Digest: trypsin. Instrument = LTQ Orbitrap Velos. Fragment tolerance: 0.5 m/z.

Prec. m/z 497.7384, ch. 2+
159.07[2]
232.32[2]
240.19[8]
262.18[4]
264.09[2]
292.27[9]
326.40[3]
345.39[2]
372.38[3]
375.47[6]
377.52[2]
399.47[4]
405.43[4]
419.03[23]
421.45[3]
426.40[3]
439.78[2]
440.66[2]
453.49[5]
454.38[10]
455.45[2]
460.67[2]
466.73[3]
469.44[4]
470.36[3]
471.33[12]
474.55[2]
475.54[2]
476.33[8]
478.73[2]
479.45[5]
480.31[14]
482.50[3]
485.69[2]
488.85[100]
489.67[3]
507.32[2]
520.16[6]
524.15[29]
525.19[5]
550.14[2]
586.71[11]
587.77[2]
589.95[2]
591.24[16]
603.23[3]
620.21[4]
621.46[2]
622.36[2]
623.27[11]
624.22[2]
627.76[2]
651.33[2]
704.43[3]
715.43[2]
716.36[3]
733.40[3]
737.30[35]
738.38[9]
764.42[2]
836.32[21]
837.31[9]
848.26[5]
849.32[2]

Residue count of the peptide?
Residues: 9.

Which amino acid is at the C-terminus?
K, that is, lysine.

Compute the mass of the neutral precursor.
993.462 Da = 2 × (m/z − 1.00728).

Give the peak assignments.
  262.18 y2
  524.15 y4
  623.27 y5
  737.30 y6
  836.32 y7
  419.03 y7 2+
  159.07 b2
  471.33 b5
  620.21 b6
  733.40 b7
  848.26 b8
  240.19 b3-H2O
  454.38 b5-NH3
  603.23 b6-NH3
  715.43 b7-H2O
  716.36 b7-NH3
  488.85 p-H2O 2+
  455.45 b5-NH3 M+1
  525.19 y4 M+1
  624.22 y5 M+1
  738.38 y6 M+1
  837.31 y7 M+1
  849.32 b8 M+1

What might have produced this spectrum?
GTVNVC[Methylthio]LDK [99%]

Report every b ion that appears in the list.
b2, b5, b6, b7 and b8.

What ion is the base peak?
That's p-H2O 2+ at m/z 488.85, in other words the whole peptide after loss of water.

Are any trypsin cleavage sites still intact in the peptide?
Zero.